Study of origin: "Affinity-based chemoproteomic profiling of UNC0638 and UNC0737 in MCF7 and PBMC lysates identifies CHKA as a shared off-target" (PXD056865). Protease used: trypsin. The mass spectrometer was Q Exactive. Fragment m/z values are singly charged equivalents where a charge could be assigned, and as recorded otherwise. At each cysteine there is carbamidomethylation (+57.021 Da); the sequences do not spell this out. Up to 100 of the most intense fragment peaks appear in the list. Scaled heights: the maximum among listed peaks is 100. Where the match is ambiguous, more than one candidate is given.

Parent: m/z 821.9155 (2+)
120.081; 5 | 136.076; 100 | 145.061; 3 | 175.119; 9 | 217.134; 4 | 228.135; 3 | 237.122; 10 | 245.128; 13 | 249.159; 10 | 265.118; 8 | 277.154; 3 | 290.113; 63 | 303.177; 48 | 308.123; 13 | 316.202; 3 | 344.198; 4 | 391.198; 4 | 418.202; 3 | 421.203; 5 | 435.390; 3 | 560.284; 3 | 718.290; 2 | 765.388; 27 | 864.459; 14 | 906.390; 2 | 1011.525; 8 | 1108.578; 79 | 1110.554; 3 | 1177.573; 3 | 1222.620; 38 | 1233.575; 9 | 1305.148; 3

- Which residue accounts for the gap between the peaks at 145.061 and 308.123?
  The gap amounts to 163.062; the matching residue is tyrosine (Y) at residue mass 163.063.

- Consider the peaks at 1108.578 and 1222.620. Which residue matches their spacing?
  The two peaks differ by 114.042; this matches asparagine (N), residue mass 114.043.

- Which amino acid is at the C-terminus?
  Arginine (R).

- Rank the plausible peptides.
  (+43.01)-TYINPFVSFIDQR
Estimated confidence: 85%
Next best: anything else (prob. 15%)

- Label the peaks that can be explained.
  175.12  y1
303.18  y2
418.20  y3
765.39  y6
864.46  y7
1011.53  y8
1108.58  y9
1222.62  y10
145.06  b1
308.12  b2
421.20  b3
290.11  b2-H2O
217.13  internal PF-CO
228.14  internal IN
245.13  internal PF
249.16  internal YI-CO
277.15  internal YI
344.20  internal PFV
391.20  internal YIN
120.08  immonium F
136.08  immonium Y

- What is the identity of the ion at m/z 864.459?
  m/z 864.459: y7, the last 7 residues (VSFIDQR), charge 1+.

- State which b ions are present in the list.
  b1, b2 and b3.